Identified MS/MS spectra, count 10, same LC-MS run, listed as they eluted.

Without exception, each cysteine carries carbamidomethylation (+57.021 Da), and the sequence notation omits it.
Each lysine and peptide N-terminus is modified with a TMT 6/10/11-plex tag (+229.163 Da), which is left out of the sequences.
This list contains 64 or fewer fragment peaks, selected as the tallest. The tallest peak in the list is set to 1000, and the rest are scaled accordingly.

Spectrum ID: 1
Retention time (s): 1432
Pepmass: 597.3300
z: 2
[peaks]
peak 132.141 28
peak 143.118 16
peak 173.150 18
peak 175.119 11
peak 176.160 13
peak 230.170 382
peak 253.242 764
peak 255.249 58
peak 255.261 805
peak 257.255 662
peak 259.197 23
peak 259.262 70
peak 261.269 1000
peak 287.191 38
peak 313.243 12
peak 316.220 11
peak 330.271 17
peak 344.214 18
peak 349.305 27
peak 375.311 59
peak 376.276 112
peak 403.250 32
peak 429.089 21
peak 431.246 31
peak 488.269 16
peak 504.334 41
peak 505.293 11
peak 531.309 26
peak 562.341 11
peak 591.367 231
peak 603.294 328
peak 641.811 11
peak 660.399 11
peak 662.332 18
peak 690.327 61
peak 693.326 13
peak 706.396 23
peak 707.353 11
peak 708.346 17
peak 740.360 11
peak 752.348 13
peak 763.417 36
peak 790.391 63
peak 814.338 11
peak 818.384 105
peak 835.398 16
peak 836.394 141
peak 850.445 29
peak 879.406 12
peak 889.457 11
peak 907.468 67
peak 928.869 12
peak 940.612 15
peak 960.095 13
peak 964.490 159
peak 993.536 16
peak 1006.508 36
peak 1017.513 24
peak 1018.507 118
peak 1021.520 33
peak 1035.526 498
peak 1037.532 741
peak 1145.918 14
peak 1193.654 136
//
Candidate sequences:
1) GGSGDSQK	0.99
Assignments: y1 = 376.276; y2 = 504.334; y3 = 591.367; y4 = 706.396; y5 = 763.417; y6 = 850.445; y7 = 907.468; b1 = 287.191; b2 = 344.214; b3 = 431.246; b4 = 488.269; b5 = 603.294; b6 = 690.327; b7 = 818.384; y7-H2O = 889.457; a1 = 259.197; a2 = 316.220; a3 = 403.250; a6 = 662.332; a7 = 790.391; prec = 1193.654; cleaved tag = 230.170

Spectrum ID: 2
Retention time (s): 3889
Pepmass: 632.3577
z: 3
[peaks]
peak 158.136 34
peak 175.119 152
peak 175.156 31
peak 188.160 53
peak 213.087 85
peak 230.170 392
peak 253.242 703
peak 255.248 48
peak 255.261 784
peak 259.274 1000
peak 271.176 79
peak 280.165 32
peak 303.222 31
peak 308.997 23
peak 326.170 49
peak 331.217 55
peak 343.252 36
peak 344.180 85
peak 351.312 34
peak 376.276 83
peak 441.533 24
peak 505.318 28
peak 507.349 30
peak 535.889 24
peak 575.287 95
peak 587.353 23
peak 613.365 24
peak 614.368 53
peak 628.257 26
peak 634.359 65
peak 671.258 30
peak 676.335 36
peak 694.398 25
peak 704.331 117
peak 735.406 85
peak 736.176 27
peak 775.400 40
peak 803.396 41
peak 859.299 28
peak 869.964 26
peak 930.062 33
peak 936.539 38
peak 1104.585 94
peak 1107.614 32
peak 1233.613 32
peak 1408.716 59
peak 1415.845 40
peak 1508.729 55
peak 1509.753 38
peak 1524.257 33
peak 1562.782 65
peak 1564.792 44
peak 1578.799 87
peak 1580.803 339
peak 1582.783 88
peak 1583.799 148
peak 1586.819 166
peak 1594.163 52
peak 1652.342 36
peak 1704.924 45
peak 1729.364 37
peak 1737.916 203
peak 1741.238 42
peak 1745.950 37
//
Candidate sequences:
1) TEDEVKTEEK	0.90
Assignments: y1 = 376.276; y2 = 505.318; y3 = 634.359; y4 = 735.406; b1 = 331.217; b3 = 575.287; b4 = 704.331; b5 = 803.396; a1 = 303.222; a4 = 676.335; a5 = 775.400; cleaved tag = 230.170

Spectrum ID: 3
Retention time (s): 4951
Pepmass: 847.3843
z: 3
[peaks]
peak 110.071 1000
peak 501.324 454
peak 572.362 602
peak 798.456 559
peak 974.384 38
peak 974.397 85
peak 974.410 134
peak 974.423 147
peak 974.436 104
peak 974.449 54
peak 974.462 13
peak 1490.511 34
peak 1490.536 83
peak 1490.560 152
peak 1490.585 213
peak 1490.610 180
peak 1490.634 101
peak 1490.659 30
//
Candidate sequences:
1) SLAAPEHDGTQDDESYQYER	0.90
Assignments: y7 = 974.423; y12 = 1490.610; b3 = 501.324; b4 = 572.362; b6 = 798.456; H immonium = 110.071

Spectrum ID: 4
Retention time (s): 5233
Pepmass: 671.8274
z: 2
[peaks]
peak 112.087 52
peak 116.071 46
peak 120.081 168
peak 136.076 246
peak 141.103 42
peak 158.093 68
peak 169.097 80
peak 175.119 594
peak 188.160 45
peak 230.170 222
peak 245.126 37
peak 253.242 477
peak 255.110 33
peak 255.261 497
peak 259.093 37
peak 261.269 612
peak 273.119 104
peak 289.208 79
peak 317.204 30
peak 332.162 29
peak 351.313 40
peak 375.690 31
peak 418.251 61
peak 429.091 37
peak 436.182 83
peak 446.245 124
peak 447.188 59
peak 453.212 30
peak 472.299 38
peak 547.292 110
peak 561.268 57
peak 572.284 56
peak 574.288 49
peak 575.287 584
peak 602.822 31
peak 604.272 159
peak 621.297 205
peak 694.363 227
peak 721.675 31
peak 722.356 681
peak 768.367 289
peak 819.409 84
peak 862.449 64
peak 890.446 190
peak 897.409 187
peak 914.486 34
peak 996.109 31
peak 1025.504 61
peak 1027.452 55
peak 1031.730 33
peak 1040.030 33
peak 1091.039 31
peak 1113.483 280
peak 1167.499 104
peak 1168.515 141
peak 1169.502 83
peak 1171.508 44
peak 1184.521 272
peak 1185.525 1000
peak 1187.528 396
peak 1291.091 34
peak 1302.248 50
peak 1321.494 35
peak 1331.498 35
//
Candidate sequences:
1) SEEFPAYDR	0.99
Assignments: y1 = 175.119; y3 = 453.212; y5 = 621.297; y6 = 768.367; y7 = 897.409; b1 = 317.204; b2 = 446.245; b3 = 575.287; b4 = 722.356; b5 = 819.409; b6 = 890.446; y1-NH3 = 158.093; y2-NH3 = 273.119; y3-NH3 = 436.182; y5-NH3 = 604.272; a1 = 289.208; a2 = 418.251; a3 = 547.292; a4 = 694.363; a6 = 862.449; int(PA-CO) = 141.103; int(PA) = 169.097; int(FP) = 245.126; int(EE) = 259.093; int(PAY) = 332.162; int(PAYD) = 447.188; R-NH3 immonium = 112.087; F immonium = 120.081; Y immonium = 136.076; cleaved tag = 230.170

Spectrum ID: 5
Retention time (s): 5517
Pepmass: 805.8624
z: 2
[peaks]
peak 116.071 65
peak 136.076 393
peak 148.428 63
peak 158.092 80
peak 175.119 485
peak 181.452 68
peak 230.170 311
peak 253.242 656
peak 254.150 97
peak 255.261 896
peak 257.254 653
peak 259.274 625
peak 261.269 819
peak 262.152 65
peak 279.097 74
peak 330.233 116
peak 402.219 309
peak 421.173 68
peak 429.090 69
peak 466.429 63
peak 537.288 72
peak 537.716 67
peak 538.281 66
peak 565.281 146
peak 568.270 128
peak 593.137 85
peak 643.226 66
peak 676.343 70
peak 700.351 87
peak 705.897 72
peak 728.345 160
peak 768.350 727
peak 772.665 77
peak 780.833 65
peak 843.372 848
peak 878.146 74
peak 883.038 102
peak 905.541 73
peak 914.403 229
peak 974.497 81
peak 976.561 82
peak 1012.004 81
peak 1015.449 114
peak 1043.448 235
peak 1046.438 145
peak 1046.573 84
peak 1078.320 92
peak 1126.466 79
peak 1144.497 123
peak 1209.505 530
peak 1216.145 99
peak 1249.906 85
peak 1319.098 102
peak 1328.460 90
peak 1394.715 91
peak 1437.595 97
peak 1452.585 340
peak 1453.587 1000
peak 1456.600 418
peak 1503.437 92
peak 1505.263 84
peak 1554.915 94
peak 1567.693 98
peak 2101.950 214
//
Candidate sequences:
1) GDYYDAETYER	0.99
Assignments: y1 = 175.119; y4 = 568.270; y6 = 768.350; y8 = 1046.438; y9 = 1209.505; b2 = 402.219; b3 = 565.281; b4 = 728.345; b5 = 843.372; b6 = 914.403; b7 = 1043.448; b8 = 1144.497; y1-NH3 = 158.092; a3 = 537.288; a4 = 700.351; a7 = 1015.449; Y immonium = 136.076; cleaved tag = 230.170

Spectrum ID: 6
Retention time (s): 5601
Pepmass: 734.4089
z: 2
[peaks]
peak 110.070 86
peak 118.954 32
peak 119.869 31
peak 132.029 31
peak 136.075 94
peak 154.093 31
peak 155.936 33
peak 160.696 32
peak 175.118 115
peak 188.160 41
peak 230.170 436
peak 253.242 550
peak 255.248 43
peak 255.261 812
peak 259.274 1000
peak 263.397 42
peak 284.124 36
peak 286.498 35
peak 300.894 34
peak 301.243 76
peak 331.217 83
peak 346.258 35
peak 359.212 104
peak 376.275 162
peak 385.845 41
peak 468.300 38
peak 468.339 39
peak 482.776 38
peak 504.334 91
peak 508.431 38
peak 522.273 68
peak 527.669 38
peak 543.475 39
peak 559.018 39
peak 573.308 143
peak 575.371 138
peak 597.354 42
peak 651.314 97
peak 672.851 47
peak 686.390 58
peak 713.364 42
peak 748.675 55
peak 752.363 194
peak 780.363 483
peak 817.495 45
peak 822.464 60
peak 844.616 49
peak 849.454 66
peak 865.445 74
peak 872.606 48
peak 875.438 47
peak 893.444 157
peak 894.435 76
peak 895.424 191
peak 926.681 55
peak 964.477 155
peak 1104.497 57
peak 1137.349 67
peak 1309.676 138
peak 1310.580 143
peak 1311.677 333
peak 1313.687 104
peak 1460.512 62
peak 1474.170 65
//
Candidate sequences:
1) EYEEIAQK	0.99
Assignments: y1 = 376.275; y2 = 504.334; y3 = 575.371; y5 = 817.495; b1 = 359.212; b2 = 522.273; b3 = 651.314; b4 = 780.363; b5 = 893.444; b6 = 964.477; b5-H2O = 875.438; a1 = 331.217; a4 = 752.363; a5 = 865.445; Y immonium = 136.075; cleaved tag = 230.170

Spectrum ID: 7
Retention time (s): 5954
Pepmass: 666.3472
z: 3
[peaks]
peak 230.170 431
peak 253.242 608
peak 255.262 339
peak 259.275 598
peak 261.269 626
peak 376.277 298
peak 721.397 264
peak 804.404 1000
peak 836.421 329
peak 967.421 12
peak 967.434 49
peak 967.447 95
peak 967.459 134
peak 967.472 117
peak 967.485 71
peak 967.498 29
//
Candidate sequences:
1) RSDTDILMDDETK	0.90
Assignments: y1 = 376.277; y4 = 721.397; y5 = 836.421; y6 = 967.459; b5 = 804.404; cleaved tag = 230.170

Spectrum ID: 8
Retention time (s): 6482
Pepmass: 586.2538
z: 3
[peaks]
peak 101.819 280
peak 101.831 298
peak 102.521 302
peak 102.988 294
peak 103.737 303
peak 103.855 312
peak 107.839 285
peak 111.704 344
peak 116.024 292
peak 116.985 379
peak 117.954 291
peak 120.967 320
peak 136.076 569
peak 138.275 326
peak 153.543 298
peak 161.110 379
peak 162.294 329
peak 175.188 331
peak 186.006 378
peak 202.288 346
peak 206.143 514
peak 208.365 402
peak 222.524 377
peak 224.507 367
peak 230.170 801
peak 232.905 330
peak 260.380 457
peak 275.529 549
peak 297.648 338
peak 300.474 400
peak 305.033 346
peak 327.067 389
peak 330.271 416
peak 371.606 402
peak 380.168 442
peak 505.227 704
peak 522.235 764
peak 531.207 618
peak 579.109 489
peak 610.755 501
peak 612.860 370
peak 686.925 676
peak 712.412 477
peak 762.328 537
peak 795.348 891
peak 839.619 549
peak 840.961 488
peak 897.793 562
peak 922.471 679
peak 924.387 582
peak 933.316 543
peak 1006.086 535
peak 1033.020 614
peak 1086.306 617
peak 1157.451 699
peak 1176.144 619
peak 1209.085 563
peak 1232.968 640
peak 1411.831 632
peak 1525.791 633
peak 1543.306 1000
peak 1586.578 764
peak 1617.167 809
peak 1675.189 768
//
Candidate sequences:
1) DCEQAESWMESR	0.90
Assignments: y4 = 522.235; y6 = 795.348; y7 = 924.387; b2 = 505.227; b4 = 762.328; cleaved tag = 230.170

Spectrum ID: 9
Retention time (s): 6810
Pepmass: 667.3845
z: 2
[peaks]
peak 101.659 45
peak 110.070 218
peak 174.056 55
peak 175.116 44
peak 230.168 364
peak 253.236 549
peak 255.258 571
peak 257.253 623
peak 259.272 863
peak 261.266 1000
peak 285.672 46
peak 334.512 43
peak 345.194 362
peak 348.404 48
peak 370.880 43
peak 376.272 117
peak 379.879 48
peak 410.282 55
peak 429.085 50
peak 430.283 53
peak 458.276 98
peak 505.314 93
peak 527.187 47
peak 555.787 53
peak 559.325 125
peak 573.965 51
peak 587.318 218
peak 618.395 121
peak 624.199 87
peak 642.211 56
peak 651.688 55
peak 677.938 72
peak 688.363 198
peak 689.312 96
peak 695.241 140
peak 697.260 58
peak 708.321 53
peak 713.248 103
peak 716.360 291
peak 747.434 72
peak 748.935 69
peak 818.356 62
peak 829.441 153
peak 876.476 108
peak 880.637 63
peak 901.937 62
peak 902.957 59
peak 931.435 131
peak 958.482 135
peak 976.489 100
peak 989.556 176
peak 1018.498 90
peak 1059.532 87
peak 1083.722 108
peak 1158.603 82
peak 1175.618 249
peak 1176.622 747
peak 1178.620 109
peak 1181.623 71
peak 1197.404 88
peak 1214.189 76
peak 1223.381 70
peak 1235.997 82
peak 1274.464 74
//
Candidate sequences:
1) DLEELEK	0.95
Assignments: y1 = 376.272; y2 = 505.314; y3 = 618.395; y4 = 747.434; y5 = 876.476; y6 = 989.556; b1 = 345.194; b2 = 458.276; b3 = 587.318; b4 = 716.360; b5 = 829.441; b6 = 958.482; a2 = 430.283; a3 = 559.325; a4 = 688.363; cleaved tag = 230.168

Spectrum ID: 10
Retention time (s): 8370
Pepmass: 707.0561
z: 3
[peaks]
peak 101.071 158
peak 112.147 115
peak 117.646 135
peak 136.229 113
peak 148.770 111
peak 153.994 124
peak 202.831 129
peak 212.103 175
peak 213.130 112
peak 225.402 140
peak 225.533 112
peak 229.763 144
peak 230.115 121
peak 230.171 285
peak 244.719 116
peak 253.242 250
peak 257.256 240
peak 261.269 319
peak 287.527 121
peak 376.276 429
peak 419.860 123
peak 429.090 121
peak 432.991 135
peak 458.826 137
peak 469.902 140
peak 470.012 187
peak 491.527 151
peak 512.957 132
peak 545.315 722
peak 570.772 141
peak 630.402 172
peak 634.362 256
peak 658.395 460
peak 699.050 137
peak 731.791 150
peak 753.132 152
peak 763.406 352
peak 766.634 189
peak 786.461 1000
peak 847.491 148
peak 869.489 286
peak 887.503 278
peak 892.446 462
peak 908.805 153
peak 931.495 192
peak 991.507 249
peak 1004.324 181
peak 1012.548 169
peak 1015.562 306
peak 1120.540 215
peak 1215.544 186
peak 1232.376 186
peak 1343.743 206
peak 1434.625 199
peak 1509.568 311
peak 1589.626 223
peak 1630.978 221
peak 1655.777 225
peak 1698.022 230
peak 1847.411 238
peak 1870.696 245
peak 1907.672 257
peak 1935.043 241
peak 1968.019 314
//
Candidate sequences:
1) VSEIQTQLVEEEEK	0.99
Assignments: y1 = 376.276; y3 = 634.362; y4 = 763.406; y5 = 892.446; y6 = 991.507; b3 = 545.315; b4 = 658.395; b5 = 786.461; b6 = 887.503; b7 = 1015.562; b6-H2O = 869.489; a4 = 630.402; Q immonium = 101.071; cleaved tag = 230.171

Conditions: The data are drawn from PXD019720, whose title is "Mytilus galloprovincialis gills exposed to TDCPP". Material from Mytilus galloprovincialis was analysed. The sample: run type: fraction series; material: gills; mixed conditions: control, solvent control (acetone) and TDCPP 10 µg/L at 7 and 28 days; extract: high pH reversed-phase peptide fraction; fraction: fraction 1. Digested with trypsin. MS instrument: LTQ Orbitrap Elite.